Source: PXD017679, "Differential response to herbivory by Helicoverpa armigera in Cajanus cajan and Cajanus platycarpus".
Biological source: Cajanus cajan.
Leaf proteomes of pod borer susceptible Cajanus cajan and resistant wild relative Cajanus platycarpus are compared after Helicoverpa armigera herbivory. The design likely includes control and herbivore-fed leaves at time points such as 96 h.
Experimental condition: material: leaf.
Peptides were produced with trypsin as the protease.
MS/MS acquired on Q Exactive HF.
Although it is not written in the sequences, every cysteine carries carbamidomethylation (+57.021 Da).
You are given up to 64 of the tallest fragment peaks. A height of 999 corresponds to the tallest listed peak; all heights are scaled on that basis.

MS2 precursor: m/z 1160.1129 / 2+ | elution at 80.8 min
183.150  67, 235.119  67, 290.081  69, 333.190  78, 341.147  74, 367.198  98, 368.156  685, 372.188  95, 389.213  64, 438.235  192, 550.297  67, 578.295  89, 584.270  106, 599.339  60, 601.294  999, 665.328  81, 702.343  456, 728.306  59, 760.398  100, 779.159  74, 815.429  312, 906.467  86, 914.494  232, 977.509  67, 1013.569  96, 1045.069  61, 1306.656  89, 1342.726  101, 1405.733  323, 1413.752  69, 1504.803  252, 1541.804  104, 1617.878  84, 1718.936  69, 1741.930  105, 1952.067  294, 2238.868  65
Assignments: {"y3": 389.21, "y5": 601.29, "y6": 702.34, "y7": 815.43, "y8": 914.49, "y9": 1013.57, "y12": 1342.73, "y13": 1413.75, "y14": 1541.80, "y16": 1741.93, "y18": 1952.07, "y19 2+": 1045.07, "b3": 368.16, "b5": 578.30, "b6": 665.33, "b8": 906.47, "b9": 977.51, "b12": 1306.66, "b13": 1405.73, "b14": 1504.80, "b15": 1617.88, "b16": 1718.94, "y3-NH3": 372.19, "y5-NH3": 584.27, "b7-H2O": 760.40, "a5": 550.30, "HP internal": 235.12, "PDQ internal": 341.15}
Interpretation: TEHPISLQADTLVVLTPDQNK
Certainty: 0.99
Modified residues: none
Precursor error: -0.2 ppm
Intensity explained: 87%
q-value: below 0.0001
Protein: Pyruvate kinase (KK1_029328, A0A151S2F3)
Position in protein: 91-111
Measured neutral mass: 2318.211 Da
Order not fixed by the main ion series: T1-E2, P4-I5, D10-L12, P17-D18, Q19-K21